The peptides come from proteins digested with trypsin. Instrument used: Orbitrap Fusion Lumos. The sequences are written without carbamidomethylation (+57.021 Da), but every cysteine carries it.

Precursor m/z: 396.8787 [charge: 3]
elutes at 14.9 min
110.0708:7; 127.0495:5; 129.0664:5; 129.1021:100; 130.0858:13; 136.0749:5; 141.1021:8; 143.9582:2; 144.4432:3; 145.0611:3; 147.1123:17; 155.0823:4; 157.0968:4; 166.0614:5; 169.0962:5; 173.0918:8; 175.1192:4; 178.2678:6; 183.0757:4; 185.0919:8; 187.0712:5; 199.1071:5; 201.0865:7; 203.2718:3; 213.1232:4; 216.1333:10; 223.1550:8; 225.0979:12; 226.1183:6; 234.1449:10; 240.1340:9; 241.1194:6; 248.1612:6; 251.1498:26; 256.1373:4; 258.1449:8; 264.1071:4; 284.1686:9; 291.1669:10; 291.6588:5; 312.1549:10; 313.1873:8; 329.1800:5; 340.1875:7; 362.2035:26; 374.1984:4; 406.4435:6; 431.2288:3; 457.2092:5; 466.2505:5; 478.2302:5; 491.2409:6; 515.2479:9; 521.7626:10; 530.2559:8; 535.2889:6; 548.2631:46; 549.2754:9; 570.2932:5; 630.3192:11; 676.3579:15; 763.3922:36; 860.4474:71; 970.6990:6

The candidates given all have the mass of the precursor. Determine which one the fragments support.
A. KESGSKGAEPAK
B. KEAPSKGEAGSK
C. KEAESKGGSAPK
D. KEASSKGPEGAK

Which one? B, KEAPSKGEAGSK.

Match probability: 99%
Fragment matches:
int. GS-H2O	127.05
int. AG	129.07
y1-H2O+	129.10
y1-NH3+	130.09
int. AP-CO	141.10
int. GS	145.06
y1+	147.11
int. PS-CO	157.10
int. AP	169.10
y4-NH3++	173.09
int. EA-H2O	183.08
int. PS	185.09
int. GE	187.07
int. EA	201.09
y2-H2O+	216.13
y2+	234.14
b2-H2O+	240.13
b2-NH3+	241.12
b2+	258.14
y3+	291.17
b3-NH3+	312.15
int. PSK	313.19
b3+	329.18
y4+	362.20
y10++	466.25
y5+	491.24
b11++	521.76
y6-H2O+	530.26
y6+	548.26
y7+	676.36
y8+	763.39
y9+	860.45